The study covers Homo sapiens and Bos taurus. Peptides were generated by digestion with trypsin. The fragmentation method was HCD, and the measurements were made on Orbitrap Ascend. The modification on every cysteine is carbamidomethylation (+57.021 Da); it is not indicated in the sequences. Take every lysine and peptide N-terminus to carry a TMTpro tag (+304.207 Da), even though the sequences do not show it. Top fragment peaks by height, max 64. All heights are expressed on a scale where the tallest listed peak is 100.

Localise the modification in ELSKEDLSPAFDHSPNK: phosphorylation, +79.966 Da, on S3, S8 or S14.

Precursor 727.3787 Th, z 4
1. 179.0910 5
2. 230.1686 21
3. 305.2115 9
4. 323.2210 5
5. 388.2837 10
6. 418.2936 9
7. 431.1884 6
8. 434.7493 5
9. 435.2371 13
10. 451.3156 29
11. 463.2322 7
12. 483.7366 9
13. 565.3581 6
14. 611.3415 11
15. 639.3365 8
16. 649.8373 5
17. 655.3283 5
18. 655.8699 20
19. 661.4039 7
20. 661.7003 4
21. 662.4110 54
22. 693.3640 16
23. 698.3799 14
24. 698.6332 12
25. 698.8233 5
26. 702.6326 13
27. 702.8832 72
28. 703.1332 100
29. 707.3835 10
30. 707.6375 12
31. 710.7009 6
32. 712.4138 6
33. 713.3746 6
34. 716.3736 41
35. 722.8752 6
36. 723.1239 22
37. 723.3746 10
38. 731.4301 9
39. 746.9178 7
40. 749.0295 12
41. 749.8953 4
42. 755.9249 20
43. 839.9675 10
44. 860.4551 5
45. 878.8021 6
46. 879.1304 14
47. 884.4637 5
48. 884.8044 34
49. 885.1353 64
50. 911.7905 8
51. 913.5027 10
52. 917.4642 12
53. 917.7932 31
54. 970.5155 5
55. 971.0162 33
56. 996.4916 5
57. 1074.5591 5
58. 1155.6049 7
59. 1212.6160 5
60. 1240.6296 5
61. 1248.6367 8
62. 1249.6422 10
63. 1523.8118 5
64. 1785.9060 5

The ion evidence from b8(2+) at 755.9249, b10(2+) at 839.9675 and b12(2+) at 971.0162 matches a modified S14 and not a modification on S8. There is a fit between b6(2+) at 655.8699, b8(2+) at 755.9249 and b12(2+) at 971.0162 and S14, and none between b6(2+) at 655.8699, b8(2+) at 755.9249 and b12(2+) at 971.0162 and S3. The modification is assigned to S14: ELSKEDLSPAFDHS[+79.9663]PNK.

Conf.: 98%
Peaks accounted for: 305.2115 whole tag, 431.1884 internal PAFD, 434.7493 y5-98(2+), 451.3156 y1, 483.7366 y5(2+), 565.3581 y2, 649.8373 y9-98(2+), 655.8699 b6(2+), 662.4110 y3, 693.3640 b13(3+), 698.8233 y9(2+), 702.8832 prec-98(4+), 703.1332 prec-98(4+) 13C, 712.4138 b7(2+), 722.8752 prec-18(4+), 723.1239 prec-17(4+), 723.3746 prec-17(4+) 13C, 731.4301 y4-98, 746.9178 b8-18(2+), 749.0295 b14(3+), 749.8953 y11-98(2+), 755.9249 b8(2+), 839.9675 b10(2+), 913.5027 b11(2+), 971.0162 b12(2+)